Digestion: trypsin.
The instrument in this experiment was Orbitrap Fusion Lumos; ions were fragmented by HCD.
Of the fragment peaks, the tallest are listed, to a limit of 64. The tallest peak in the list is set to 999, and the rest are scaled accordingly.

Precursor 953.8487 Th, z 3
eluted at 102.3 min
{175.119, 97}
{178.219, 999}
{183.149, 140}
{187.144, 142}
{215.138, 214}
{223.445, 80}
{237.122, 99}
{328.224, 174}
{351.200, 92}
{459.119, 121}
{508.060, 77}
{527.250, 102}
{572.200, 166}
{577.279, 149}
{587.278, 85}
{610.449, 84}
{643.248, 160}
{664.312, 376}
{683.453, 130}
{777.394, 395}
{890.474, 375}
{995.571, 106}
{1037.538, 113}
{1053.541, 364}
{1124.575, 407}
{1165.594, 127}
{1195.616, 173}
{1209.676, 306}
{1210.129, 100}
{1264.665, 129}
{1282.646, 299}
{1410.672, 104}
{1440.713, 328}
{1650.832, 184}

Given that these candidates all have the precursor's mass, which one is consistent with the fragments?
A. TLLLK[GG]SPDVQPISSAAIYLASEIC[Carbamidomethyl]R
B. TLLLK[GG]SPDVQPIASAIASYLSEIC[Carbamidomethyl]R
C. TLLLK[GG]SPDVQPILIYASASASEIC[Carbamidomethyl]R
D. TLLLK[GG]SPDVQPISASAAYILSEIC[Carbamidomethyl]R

TLLLK[GG]SPDVQPISASAAYILSEIC[Carbamidomethyl]R, choice D.

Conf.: very high, 99%
Interpreted peaks: y(9) = 1124.575; y(6) = 777.394; y(5) = 664.312; y(7) = 890.474; y(8) = 1053.541; y(13) = 1440.713; b(10) = 1209.676; y(11) = 1282.646; b(2) = 215.138; y(15) = 1650.832; b(3) = 328.224; y(10) = 1195.616; y(4) = 577.279; a(2) = 187.144; b(5) = 683.453; y(21)++ = 1210.129; y(1) = 175.119